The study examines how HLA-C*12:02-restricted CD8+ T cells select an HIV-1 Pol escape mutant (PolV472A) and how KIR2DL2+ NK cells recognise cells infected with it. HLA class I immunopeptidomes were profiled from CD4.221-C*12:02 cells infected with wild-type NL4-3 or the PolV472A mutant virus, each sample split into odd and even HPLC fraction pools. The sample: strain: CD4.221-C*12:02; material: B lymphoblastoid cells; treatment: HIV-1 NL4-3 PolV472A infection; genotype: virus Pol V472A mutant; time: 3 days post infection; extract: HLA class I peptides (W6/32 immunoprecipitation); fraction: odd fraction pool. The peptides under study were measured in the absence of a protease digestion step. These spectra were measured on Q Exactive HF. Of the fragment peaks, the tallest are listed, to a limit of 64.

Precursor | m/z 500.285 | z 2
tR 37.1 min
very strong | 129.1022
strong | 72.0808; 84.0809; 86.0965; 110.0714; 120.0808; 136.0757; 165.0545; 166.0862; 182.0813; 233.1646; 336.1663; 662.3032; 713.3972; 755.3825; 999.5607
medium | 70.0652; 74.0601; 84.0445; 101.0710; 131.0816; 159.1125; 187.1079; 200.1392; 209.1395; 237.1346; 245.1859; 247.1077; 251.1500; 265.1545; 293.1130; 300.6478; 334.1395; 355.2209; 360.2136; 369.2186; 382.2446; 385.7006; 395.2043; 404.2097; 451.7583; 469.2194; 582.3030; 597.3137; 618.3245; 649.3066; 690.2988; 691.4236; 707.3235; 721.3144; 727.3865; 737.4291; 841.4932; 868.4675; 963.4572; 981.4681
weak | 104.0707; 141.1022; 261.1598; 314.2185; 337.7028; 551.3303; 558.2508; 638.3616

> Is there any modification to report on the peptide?
No, none.

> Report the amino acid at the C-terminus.
L/I (leucine or isoleucine).

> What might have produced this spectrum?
{"SAKPYAHIL": "98%"}

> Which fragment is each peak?
245.1859 y2, 382.2446 y3, 713.3972 y6, 841.4932 y7, 618.3245 b6, 755.3825 b7, 868.4675 b8, 131.0816 a2, 727.3865 a7, 999.5607 prec, 469.2194 int PYAH, 582.3030 int PYAHI, 70.0652 imm P, 84.0809 imm K-17, 86.0965 imm L/I, 110.0714 imm H, 136.0757 imm Y

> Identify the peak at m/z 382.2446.
Peak m/z 382.2446 -> y3: the last 3 residues (HIL), charge 1+.